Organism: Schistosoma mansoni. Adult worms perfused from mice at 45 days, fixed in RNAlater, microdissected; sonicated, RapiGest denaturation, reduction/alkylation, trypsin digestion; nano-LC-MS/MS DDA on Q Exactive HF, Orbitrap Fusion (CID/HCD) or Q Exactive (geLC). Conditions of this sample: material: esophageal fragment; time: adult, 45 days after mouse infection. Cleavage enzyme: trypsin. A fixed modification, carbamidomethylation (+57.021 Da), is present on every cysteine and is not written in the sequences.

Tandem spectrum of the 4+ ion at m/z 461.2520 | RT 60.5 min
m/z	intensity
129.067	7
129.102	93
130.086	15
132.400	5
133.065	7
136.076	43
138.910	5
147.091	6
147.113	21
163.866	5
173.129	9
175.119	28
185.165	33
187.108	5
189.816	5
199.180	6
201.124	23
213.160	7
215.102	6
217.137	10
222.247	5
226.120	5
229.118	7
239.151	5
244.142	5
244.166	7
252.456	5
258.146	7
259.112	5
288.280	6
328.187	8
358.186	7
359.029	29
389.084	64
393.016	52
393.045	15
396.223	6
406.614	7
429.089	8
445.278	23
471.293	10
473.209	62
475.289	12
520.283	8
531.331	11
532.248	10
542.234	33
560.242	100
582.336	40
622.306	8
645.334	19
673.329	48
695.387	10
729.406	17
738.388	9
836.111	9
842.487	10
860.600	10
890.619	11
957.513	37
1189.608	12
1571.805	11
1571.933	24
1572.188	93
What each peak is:
ion	m/z
y1-H2O	129.102
y1-NH3	130.086
y1	147.113
b2	244.142
internal-IVD	328.187
b3	358.186
y4	445.278
b4	473.209
y9-NH3^2	520.283
a5	532.248
b5-H2O	542.234
b5	560.242
y5	582.336
a6	645.334
b6	673.329
y6	729.406
y7	842.487
y8	957.513
Best match: SRNDSIIVDLFHGQLK
How sure: 99%
Modifications: none | Molecular formula: C81H132N24O25 | Error: -0.4 ppm | Intensity explained: 45% | Bonds covered: 11 of 15 | Species: Schistosoma mansoni | Measured neutral mass: 1840.979 Da